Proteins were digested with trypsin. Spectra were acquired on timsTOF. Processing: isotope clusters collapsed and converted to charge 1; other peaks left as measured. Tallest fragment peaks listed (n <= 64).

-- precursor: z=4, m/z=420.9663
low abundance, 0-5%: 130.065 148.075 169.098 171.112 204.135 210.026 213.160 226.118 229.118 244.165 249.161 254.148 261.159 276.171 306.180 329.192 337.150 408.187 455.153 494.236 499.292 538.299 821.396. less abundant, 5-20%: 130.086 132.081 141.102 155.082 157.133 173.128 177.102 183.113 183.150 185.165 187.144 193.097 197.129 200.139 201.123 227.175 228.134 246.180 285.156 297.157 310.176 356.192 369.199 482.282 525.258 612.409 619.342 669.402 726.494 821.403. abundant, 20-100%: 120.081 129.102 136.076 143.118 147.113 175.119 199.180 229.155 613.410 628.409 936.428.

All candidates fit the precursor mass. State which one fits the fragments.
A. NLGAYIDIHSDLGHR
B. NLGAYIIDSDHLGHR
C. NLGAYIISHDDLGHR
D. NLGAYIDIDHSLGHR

B

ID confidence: 99%
Assignments: 136.076 immonium Y; 175.119 y1; 200.139 a2; 228.134 b2; 285.156 b3; 310.176 y5 2+; 356.192 b4; 369.199 y3; 455.153 internal-DSDH; 482.282 y4; 525.258 y9 2+; 619.342 y5; 821.403 y7; 936.428 y8